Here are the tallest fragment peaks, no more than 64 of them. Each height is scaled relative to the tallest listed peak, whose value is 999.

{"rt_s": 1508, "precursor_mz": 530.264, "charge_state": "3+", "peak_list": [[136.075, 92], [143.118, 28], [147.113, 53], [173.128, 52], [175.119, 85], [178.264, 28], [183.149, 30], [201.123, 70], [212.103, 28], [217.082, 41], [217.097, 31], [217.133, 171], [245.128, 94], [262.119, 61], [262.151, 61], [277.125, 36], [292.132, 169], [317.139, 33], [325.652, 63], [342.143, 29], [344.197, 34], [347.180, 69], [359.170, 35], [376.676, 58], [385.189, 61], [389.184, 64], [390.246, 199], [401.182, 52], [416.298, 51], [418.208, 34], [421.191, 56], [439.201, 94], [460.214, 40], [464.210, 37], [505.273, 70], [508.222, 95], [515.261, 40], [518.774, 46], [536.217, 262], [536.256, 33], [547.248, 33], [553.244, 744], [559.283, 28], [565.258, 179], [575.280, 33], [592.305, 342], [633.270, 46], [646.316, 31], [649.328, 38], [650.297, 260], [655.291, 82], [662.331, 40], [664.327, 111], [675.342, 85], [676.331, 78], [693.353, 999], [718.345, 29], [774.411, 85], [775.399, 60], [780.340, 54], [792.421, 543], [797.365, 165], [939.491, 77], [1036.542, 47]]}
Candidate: M[+31.9898]KFNPFVTSDRSK (0.90)
Modifications: dioxidation on M1; Chemical formula: C69H109N19O22S; Monoisotopic mass: 1587.7715 Da; Share of listed intensity explained: 78%; Bonds covered: 10 of 12; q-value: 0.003; Stretches of unproven order: M1-K2, R11-S12
Peaks accounted for:
m/z 147.113: y1
m/z 173.128: int(VT-CO)
m/z 201.123: int(VT)
m/z 212.103: int(NP)
m/z 217.133: int(PF-CO)
m/z 245.128: int(PF)
m/z 262.119: int(FN)
m/z 277.125: b4^2+
m/z 292.132: b2
m/z 317.139: b5-NH3^2+
m/z 325.652: b5^2+
m/z 344.197: int(PFV)
m/z 347.180: y6^2+
m/z 359.170: int(FNP)
m/z 390.246: y3
m/z 421.191: b3-H2O
m/z 439.201: b3
m/z 460.214: int(TSDR)
m/z 505.273: y4
m/z 518.774: y9^2+
m/z 536.217: b4-NH3
m/z 553.244: b4
m/z 575.280: y5-NH3
m/z 592.305: y5
m/z 633.270: b5-NH3
m/z 649.328: y11^2+
m/z 650.297: b5
m/z 675.342: y6-H2O
m/z 676.331: y6-NH3
m/z 693.353: y6
m/z 774.411: y7-H2O
m/z 775.399: y7-NH3
m/z 780.340: b6-NH3
m/z 792.421: y7
m/z 797.365: b6
m/z 939.491: y8
m/z 1036.542: y9

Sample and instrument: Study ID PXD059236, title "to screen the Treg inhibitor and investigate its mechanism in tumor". The sample material stems from Homo sapiens. Peptides were produced with trypsin as the protease. Instrument and fragmentation method: Orbitrap Fusion Lumos, HCD.